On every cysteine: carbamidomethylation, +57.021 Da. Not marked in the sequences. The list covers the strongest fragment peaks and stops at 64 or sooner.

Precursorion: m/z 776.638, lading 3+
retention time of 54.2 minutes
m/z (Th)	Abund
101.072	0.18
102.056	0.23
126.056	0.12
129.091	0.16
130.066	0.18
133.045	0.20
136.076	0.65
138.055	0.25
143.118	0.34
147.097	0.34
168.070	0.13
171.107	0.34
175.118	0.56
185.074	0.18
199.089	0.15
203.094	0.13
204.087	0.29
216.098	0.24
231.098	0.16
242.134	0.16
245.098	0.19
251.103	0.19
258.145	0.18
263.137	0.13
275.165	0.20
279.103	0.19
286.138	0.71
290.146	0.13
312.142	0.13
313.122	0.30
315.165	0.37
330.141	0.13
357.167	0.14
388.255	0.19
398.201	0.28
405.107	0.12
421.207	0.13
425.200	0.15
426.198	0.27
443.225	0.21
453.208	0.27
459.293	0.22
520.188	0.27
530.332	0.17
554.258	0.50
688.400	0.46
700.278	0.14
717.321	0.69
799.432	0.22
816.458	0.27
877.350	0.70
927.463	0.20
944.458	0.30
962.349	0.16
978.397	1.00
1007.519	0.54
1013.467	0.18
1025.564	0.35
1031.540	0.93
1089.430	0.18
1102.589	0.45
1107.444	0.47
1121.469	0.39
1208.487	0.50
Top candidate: QSNICDEDSATETCYTYDR (prob. 0.99)
Formula: C92H138N26O41S2; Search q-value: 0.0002; Source protein: Immunoglobulin J chain (JCHAIN, P01591); Order taken from the database: Q1-S2, C5-D8, S9-A10
What each peak is: y7 (978.40), y6 (877.35), y5 (717.32), imm. Y (136.08), y1 (175.12), y9 (1208.49), y4 (554.26), y8 (1107.44), internal-SNI (315.17), y3 (453.21), b4-17 (426.20), b2 (216.10), imm. E (102.06), b4 (443.23), y8-18 (1089.43), a1 (101.07), b8 (962.35), b6-18 (700.28), b3 (330.14), y2 (290.15), internal-CDE (405.11)

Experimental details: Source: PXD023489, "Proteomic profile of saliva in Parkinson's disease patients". The sample comes from Homo sapiens. Recorded for this sample: material: saliva. Enzyme used for proteolysis: trypsin. Spectra were acquired on Q Exactive.